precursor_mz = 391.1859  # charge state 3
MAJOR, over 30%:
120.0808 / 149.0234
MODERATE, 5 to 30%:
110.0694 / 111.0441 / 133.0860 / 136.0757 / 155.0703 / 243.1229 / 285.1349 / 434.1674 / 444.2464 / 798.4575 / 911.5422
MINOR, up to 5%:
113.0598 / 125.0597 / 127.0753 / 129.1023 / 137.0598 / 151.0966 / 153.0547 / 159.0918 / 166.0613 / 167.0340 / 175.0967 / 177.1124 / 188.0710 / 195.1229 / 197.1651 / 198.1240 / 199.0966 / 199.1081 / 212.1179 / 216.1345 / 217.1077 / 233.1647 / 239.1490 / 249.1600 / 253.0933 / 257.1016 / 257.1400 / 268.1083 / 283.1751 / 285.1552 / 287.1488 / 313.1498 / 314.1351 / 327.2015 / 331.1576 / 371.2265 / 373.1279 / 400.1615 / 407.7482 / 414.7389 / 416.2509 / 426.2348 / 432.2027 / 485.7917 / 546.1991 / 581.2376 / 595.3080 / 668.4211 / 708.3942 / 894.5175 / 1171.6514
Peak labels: y3 +HDY = 434.1674, y4 +F = 581.2376, b2 +KS = 216.1345, b3 +D = 331.1576, b4 +L = 444.2464, b2-H2O = 198.1240, b2-NH3 = 199.1081, b3-H2O = 313.1498, b3-NH3 = 314.1351, b4-H2O = 426.2348, a4 = 416.2509, int. FHD = 400.1615, int. FFH = 432.2027, imm H = 110.0694, imm F = 120.0808, imm Y = 136.0757
Putative peptide: KSDLFFHDY (almost certain)
Formula: C56H74N12O16 | Monoisotopic mass: 1170.5346 Da | Error: +1.1 ppm | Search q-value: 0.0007 | Precursor neutral mass: 1170.536 Da | Order not fixed by the main ion series: K1-S2, H7-Y9

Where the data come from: Species of origin: Homo sapiens. Experimental condition: material: primary tumor tissue (colon); clinical group: colorectal adenocarcinoma; extract: HLA class I peptides (W6/32 immunoprecipitation). Which protease was used? None; the peptides were measured undigested. The instrument in this experiment was Orbitrap Ascend.